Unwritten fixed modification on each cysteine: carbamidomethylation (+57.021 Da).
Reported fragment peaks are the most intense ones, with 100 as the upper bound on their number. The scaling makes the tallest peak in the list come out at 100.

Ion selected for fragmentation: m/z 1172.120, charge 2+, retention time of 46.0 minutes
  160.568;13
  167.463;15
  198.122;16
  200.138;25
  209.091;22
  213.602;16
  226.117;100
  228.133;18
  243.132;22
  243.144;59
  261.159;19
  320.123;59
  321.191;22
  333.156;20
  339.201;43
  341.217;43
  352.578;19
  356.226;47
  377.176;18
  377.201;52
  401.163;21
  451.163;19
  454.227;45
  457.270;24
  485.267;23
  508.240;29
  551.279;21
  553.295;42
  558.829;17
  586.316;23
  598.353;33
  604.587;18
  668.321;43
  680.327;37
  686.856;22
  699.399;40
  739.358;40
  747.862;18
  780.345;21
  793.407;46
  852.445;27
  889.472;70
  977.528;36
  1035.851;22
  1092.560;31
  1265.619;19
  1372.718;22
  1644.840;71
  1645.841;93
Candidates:
  NKIELTPQIDVDAILTAMTEK (99%)
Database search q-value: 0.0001 | From protein: Phosphomannomutase (Fjoh_4504, A5FBA9) | Residues: 381-401 | Taxon: Flavobacterium johnsoniae
Explained peaks:
b2-NH3: 226.117
int(IE): 243.132
b2: 243.144
b3-NH3: 339.201
b3: 356.226
y3: 377.201
int(DVDA): 401.163
int(PQID): 454.227
b4: 485.267
y4: 508.240
int(PQIDV): 553.295
b5: 598.353
int(PQIDVD): 668.321
y6: 680.327
b6: 699.399
y7: 793.407
y8-NH3: 889.472
y9: 977.528
y10: 1092.560
y15: 1644.840
y15 13C: 1645.841

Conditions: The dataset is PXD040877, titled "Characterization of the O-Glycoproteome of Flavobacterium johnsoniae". organism=Flavobacterium johnsoniae UW101. Peptides were generated by digestion with trypsin. Spectrometer: Orbitrap Fusion Lumos.